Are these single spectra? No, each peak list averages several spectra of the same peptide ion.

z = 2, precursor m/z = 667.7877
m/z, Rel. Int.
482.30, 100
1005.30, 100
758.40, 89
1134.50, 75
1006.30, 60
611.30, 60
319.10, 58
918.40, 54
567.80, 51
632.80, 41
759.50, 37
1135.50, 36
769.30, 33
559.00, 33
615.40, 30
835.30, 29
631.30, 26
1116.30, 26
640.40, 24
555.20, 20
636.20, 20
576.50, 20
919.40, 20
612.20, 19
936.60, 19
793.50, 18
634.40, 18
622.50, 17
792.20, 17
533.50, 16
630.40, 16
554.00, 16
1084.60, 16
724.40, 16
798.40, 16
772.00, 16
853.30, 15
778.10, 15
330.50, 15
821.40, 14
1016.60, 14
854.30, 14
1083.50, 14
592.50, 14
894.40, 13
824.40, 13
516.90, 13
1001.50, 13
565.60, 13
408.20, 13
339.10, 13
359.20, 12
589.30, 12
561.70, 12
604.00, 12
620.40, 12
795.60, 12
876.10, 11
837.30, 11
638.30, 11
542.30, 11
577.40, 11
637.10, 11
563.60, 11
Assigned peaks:
y4: 482.30
y8: 1005.30
y6: 758.40
y9: 1134.50
y8 iso1: 1006.30
y5: 611.30
y3: 319.10
y7: 918.40
y9++: 567.80
y6 iso1: 759.50
y9 iso1: 1135.50
b7-H2O: 835.30
y7 iso1: 919.40
y5 iso1: 612.20
b6: 724.40
b7: 853.30
Putative peptide: SIESC[Carbamidomethyl]FEYGSR (prob. 0.99)
Theoretical neutral mass: 1333.5609 Da
Backbone bonds with an ion: 7 of 10
Taxon: Schizosaccharomyces pombe
Order taken from the database: S1-I2, G9-R11

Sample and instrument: The sample derives from Schizosaccharomyces pombe. Fragmentation = CID. The fragment scans are low resolution (about ±0.5 m/z).